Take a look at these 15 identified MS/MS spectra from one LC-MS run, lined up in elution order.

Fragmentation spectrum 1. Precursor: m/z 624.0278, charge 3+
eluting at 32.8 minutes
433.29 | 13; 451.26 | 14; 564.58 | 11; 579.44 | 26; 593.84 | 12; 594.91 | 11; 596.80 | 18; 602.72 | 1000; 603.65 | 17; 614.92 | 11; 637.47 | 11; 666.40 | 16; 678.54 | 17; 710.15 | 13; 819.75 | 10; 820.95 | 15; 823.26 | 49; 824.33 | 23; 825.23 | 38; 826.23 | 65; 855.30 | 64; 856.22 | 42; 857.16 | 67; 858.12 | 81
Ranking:
#1 [TMTpro]-M[Oxidation]VDREQLVQK[TMTpro] (0.90)
Marked peaks:
m/z 602.72: y7^2
m/z 579.44: y2

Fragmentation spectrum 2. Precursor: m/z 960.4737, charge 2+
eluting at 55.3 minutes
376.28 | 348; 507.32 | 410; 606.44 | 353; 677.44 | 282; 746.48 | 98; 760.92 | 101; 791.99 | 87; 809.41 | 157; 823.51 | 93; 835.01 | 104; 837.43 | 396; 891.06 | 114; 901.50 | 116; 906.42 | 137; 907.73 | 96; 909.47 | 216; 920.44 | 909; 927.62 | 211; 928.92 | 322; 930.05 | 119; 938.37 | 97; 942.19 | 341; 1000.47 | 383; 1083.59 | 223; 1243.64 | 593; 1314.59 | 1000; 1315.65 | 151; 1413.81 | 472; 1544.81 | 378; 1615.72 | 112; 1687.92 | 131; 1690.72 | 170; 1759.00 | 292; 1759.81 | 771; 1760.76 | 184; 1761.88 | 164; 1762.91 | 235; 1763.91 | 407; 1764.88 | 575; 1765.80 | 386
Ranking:
#1 [TMTpro]-AMVAC[Carbamidomethyl]YPGNGTGYVR (0.99)
Marked peaks:
m/z 1314.59: y12
m/z 920.44: y9
m/z 1243.64: y11
m/z 1413.81: y13
m/z 507.32: b2
m/z 837.43: b5
m/z 1000.47: b6
m/z 1544.81: y14
m/z 606.44: b3
m/z 376.28: b1
m/z 677.44: b4
m/z 1083.59: y10
m/z 809.41: a5
m/z 1315.65: y12 isotope
m/z 823.51: y8

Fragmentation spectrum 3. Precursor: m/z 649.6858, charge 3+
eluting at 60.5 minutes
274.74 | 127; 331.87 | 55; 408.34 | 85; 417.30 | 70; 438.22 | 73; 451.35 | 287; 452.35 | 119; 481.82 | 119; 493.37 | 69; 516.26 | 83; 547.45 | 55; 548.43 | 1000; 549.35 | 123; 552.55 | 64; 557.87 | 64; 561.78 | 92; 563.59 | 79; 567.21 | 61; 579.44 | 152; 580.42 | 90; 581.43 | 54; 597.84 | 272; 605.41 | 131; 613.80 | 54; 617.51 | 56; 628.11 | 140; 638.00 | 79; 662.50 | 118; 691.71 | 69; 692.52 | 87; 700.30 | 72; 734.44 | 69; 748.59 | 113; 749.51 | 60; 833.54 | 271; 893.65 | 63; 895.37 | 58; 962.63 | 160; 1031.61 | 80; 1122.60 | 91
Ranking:
#1 [TMTpro]-TLNTVEC[Carbamidomethyl]YNPK[TMTpro] (0.99)
Marked peaks:
m/z 548.43: y2
m/z 451.35: y1
m/z 833.54: b5
m/z 962.63: b6
m/z 605.41: a3
m/z 274.74: y2^2
m/z 549.35: y2 isotope
m/z 481.82: b6^2
m/z 452.35: y1 isotope
m/z 662.50: y3
m/z 561.78: b7^2
m/z 1122.60: b7
m/z 408.34: b5-H2O^2
m/z 700.30: b9^2
m/z 417.30: b5^2
m/z 734.44: b4
m/z 493.37: y5^2
m/z 557.87: y6^2
m/z 331.87: y3^2

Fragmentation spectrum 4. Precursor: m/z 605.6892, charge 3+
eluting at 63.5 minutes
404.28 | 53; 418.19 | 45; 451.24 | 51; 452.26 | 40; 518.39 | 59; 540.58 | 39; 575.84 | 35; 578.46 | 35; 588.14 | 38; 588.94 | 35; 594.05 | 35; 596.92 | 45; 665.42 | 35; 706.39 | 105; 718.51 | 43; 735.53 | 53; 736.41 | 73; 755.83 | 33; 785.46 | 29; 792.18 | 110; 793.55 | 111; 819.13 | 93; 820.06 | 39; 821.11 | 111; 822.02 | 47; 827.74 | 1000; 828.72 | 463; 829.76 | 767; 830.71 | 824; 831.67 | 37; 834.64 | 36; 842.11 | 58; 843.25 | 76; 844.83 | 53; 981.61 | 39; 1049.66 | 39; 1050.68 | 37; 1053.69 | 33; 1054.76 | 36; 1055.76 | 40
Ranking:
#1 [TMTpro]-VNFAMNVGK[TMTpro]AR (0.90)
Marked peaks:
m/z 821.11: b10^2
m/z 706.39: y10^2
m/z 736.41: b4
m/z 518.39: b2
m/z 404.28: b1
m/z 735.53: y4
m/z 981.61: b6
m/z 834.64: y5
m/z 575.84: y8^2
m/z 665.42: b3
m/z 785.46: b9^2

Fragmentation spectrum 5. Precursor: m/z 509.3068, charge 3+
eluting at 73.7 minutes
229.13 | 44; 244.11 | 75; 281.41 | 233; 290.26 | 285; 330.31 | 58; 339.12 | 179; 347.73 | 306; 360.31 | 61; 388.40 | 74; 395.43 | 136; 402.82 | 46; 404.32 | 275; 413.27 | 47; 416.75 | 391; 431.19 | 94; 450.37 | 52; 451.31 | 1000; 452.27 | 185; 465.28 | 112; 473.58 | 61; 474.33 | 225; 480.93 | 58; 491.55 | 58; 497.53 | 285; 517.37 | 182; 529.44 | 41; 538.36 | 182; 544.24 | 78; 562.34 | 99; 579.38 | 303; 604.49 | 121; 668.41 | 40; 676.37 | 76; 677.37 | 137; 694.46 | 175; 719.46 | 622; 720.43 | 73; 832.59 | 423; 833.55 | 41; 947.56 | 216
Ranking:
#1 [TMTpro]-VLSDLDQK[TMTpro] (0.99)
Marked peaks:
m/z 451.31: y1
m/z 719.46: b4
m/z 832.59: b5
m/z 416.75: b5^2
m/z 347.73: y3^2
m/z 579.38: y2
m/z 290.26: y2^2
m/z 404.32: b1 or y4^2
m/z 474.33: b6^2
m/z 947.56: b6
m/z 452.27: y1 isotope
m/z 517.37: b2
m/z 538.36: b7^2
m/z 694.46: y3
m/z 677.37: y3-NH3
m/z 395.43: y4-H2O^2
m/z 604.49: b3
m/z 465.28: b6-H2O^2
m/z 676.37: y3-H2O
m/z 720.43: b4 isotope
m/z 360.31: b4^2
m/z 529.44: b7-H2O^2
m/z 833.55: b5 isotope

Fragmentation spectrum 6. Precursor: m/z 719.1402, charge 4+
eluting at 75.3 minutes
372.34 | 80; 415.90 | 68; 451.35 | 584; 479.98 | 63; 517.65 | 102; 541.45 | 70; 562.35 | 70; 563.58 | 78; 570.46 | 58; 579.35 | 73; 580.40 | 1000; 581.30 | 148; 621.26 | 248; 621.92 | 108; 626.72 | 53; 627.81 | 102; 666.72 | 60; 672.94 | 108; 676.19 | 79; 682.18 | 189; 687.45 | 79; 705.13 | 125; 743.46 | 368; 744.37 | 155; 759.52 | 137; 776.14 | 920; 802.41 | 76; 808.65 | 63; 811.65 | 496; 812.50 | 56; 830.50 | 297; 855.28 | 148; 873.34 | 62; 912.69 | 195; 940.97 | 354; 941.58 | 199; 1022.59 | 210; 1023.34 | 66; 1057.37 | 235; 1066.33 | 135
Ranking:
#1 [TMTpro]-ELM[Oxidation]K[TMTpro]DPVIASDGYSYEK[TMTpro] (0.99)
Marked peaks:
m/z 580.40: y2
m/z 776.14: b8^2
m/z 451.35: y1
m/z 811.65: b9^2
m/z 743.46: y3
m/z 940.97: b12^2
m/z 830.50: y4
m/z 621.26: b5^2
m/z 1057.37: b14-H2O^2
m/z 1022.59: b13^2
m/z 912.69: b11^2
m/z 744.37: y3 isotope
m/z 581.30: y2 isotope
m/z 855.28: b10^2
m/z 759.52: y11-H2O^2
m/z 1066.33: b14^2
m/z 372.34: y3^2
m/z 562.35: y2-H2O
m/z 415.90: y4^2
m/z 626.72: y8^2

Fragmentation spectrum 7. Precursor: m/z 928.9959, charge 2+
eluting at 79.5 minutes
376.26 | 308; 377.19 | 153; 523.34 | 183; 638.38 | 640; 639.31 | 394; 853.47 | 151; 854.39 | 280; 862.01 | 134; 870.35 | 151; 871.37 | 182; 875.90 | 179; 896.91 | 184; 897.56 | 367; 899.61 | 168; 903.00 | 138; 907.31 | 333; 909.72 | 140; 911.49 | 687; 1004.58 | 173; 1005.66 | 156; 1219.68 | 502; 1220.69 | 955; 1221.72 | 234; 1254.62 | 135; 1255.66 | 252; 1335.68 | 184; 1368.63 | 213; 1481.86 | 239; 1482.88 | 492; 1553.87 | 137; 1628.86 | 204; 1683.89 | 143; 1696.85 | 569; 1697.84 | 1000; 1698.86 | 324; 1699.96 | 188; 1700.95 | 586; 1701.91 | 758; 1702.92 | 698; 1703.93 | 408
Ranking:
#1 [TMTpro]-AFDSQC[Carbamidomethyl]QILLTTR (0.90)
Marked peaks:
m/z 638.38: b3
m/z 1219.68: y10
m/z 376.26: b1
m/z 1481.86: y12
m/z 523.34: b2
m/z 1004.58: y8
m/z 853.47: b5
m/z 1553.87: a11
m/z 1254.62: b8

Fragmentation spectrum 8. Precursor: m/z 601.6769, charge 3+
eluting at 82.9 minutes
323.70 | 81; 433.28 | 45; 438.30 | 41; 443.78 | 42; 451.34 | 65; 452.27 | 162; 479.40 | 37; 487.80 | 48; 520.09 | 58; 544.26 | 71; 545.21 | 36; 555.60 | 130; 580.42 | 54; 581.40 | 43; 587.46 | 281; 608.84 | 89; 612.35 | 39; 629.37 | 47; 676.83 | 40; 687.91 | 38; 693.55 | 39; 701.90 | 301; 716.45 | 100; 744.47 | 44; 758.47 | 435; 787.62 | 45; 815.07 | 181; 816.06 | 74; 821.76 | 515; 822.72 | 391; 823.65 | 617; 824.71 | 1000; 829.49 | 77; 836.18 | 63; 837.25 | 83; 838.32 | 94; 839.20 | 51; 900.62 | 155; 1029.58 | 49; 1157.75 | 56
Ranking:
#1 [TMTpro]-QGRQEALEWLIR (0.99)
Marked peaks:
m/z 758.47: b10^2
m/z 701.90: b9^2
m/z 587.46: y4
m/z 815.07: b11^2
m/z 900.62: y7
m/z 716.45: y5
m/z 608.84: b8^2
m/z 323.70: b3^2
m/z 829.49: y6
m/z 1157.75: y9
m/z 1029.58: y8
m/z 487.80: b6^2
m/z 629.37: b3-NH3
m/z 433.28: b1

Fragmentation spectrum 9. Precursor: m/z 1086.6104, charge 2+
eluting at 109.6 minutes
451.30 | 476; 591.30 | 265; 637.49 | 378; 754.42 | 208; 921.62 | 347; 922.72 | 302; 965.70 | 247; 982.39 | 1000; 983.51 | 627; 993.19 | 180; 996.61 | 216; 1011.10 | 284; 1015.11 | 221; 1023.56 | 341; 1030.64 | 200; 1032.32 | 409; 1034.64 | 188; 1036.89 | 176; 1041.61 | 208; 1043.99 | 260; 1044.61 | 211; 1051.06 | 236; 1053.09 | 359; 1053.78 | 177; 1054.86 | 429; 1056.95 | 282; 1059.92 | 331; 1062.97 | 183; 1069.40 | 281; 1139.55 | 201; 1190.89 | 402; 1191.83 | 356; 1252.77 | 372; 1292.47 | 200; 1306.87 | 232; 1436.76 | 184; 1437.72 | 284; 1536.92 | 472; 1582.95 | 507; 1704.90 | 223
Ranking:
#1 [TMTpro]-NGDYLDVGIGQVSVK[TMTpro] (0.99)
Marked peaks:
m/z 982.39: b6
m/z 983.51: b6 isotope
m/z 451.30: y1
m/z 1190.89: y9
m/z 637.49: y3
m/z 1191.83: y9 isotope
m/z 921.62: y6
m/z 591.30: b3
m/z 1704.90: b14-NH3
m/z 754.42: b4
m/z 1034.64: y7
m/z 1436.76: b11

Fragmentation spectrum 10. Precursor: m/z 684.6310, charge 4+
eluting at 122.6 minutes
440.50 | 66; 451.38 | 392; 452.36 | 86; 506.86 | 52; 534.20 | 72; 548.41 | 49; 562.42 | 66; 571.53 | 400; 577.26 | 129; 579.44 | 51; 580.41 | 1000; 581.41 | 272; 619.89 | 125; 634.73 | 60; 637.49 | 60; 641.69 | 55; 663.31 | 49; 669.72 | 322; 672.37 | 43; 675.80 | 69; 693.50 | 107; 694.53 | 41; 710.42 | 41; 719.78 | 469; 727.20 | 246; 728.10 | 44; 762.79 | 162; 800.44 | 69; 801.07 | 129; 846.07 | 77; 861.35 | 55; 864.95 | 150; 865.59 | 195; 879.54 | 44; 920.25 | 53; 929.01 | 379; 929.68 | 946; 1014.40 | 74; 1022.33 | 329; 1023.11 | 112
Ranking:
#1 [TMTpro]-STSK[TMTpro]EPVDFEQWIEK[TMTpro] (0.99)
Marked peaks:
m/z 580.41: y2 or b3
m/z 719.78: y12^3
m/z 571.53: b5^2
m/z 451.38: y1
m/z 929.01: b11^2
m/z 1022.33: b12^2
m/z 669.72: b7^2
m/z 727.20: b8^2
m/z 864.95: b10^2
m/z 619.89: b6^2
m/z 693.50: y3
m/z 452.36: y1 isotope
m/z 800.44: b9^2
m/z 440.50: y4^2
m/z 506.86: b4^2
m/z 879.54: y4
m/z 694.53: y3 isotope

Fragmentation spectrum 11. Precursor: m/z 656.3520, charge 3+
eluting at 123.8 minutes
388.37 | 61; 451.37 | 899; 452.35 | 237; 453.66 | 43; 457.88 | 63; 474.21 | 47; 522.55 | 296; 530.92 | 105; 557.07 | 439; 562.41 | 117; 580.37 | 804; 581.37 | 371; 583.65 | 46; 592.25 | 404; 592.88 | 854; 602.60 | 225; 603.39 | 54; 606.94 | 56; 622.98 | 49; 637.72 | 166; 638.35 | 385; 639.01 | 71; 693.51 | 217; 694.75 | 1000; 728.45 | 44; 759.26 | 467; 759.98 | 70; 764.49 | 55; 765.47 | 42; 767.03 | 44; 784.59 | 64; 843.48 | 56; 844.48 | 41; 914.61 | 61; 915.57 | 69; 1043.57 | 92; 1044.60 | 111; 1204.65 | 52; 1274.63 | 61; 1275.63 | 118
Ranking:
#1 [TMTpro]-YIFDAEC[Carbamidomethyl]ALEK[TMTpro] (0.99)
Marked peaks:
m/z 694.75: b9^2
m/z 451.37: y1
m/z 580.37: y2
m/z 759.26: b10^2
m/z 522.55: b6^2
m/z 452.35: y1 isotope
m/z 602.60: b7^2
m/z 693.51: y3
m/z 637.72: b8^2
m/z 562.41: y2-H2O
m/z 1043.57: b6
m/z 457.88: b5^2
m/z 1274.63: b8
m/z 914.61: b5
m/z 843.48: b4
m/z 764.49: y4
m/z 728.45: b3

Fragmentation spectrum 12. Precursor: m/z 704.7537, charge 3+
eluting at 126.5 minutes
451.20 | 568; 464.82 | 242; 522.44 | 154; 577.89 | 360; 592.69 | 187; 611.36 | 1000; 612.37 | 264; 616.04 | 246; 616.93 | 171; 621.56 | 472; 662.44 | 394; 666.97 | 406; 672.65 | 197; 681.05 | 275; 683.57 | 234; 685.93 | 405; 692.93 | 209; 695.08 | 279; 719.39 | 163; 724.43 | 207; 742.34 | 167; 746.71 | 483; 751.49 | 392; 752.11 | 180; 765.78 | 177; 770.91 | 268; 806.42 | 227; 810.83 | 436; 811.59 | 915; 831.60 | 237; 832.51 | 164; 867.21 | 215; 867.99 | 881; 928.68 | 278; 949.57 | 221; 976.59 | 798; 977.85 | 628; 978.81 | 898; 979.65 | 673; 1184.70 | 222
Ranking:
#1 [TMTpro]-RLQLLPESFIC[Carbamidomethyl]K[TMTpro] (0.99)
Marked peaks:
m/z 611.36: y2
m/z 451.20: y1
m/z 621.56: b8^2
m/z 685.93: b9-H2O^2
m/z 751.49: b10^2
m/z 577.89: b7^2
m/z 695.08: b9^2
m/z 928.68: b5
m/z 612.37: y2 isotope
m/z 464.82: b5^2
m/z 831.60: b11^2
m/z 1184.70: y7
m/z 724.43: y3
m/z 592.69: y7^2

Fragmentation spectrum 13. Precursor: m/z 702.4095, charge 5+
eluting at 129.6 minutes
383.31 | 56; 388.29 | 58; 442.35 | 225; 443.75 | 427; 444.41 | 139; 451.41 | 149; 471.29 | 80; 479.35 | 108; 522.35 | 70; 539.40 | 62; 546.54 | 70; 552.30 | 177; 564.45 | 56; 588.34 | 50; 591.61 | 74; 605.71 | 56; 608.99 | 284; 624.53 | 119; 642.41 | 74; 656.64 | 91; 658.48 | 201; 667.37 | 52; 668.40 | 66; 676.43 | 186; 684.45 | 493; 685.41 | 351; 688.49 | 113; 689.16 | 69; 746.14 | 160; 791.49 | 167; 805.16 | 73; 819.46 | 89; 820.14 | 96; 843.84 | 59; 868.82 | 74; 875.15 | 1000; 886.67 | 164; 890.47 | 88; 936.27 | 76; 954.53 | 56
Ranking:
#1 [TMTpro]-MMENGIK[TMTpro]PVYVFDGK[TMTpro]PPQLK[TMTpro] (0.99)
Marked peaks:
m/z 875.15: b15^3
m/z 443.75: y5^2
m/z 886.67: y5 or b10^2
m/z 746.14: y8^2
m/z 451.41: y1
m/z 688.49: y7^2
m/z 819.46: y9^2
m/z 936.27: b11^2
m/z 805.16: b9^2
m/z 668.40: a3
m/z 539.40: a2
m/z 564.45: y2

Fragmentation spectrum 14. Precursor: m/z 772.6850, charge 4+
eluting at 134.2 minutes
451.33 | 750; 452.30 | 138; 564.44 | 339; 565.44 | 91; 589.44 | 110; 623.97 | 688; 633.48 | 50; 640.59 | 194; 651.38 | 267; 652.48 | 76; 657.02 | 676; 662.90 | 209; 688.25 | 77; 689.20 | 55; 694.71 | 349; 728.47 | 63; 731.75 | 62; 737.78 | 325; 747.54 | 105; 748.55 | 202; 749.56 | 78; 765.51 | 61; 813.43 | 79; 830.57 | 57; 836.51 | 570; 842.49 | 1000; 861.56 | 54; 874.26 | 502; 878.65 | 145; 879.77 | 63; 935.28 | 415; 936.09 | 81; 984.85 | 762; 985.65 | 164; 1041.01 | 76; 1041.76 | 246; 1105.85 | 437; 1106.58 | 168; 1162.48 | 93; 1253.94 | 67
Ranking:
#1 [TMTpro]-GK[TMTpro]EENISC[Carbamidomethyl]DNLVLEINSLK[TMTpro] (0.99)
Marked peaks:
m/z 984.85: b12^2
m/z 451.33: y1
m/z 1105.85: b14^2
m/z 935.28: b11^2
m/z 564.44: y2
m/z 651.38: y3
m/z 748.55: y4-NH3
m/z 640.59: b6^2
m/z 878.65: y5 or b10^2
m/z 452.30: y1 isotope
m/z 747.54: y4-H2O
m/z 1162.48: b15^2
m/z 565.44: y2 isotope
m/z 749.56: y4-NH3 isotope
m/z 1041.01: b13^2
m/z 652.48: y3 isotope
m/z 765.51: y4
m/z 633.48: y3-H2O

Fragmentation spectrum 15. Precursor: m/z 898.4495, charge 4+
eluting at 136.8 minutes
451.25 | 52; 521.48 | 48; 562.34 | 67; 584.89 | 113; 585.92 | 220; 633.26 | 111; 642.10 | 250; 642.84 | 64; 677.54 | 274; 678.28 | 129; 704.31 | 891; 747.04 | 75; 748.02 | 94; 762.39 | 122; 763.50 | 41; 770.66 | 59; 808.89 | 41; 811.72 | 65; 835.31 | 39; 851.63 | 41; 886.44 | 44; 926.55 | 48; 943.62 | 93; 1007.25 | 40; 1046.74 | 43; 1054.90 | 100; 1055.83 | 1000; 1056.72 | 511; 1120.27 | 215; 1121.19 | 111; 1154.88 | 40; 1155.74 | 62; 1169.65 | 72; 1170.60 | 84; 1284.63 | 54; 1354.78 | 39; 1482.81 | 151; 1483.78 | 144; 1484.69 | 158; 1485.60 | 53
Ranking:
#1 [TMTpro]-DAAAEYDELAEPQDFQDDPDIIAFRK[TMTpro] (0.90)
Marked peaks:
m/z 677.54: b10^2
m/z 642.10: b9^2
m/z 1482.81: b11
m/z 1483.78: b11 isotope
m/z 762.39: b5
m/z 633.26: b4
m/z 1054.90: y15^2
m/z 747.04: y16^3
m/z 1169.65: b8
m/z 562.34: b3
m/z 811.72: y11^2
m/z 770.66: y17^3
m/z 451.25: y1
m/z 763.50: b5 isotope

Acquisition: The sample material stems from Homo sapiens. Sample conditions: strain: HEK293T; material: cell lysate, soluble fraction after heating; treatment: thermal gradient 42-62 °C (PISA); fraction: 3. Protease for the digest: trypsin. MS instrument: Orbitrap Eclipse | fragmentation: CID. The fragment scans are low resolution (about ±0.5 m/z).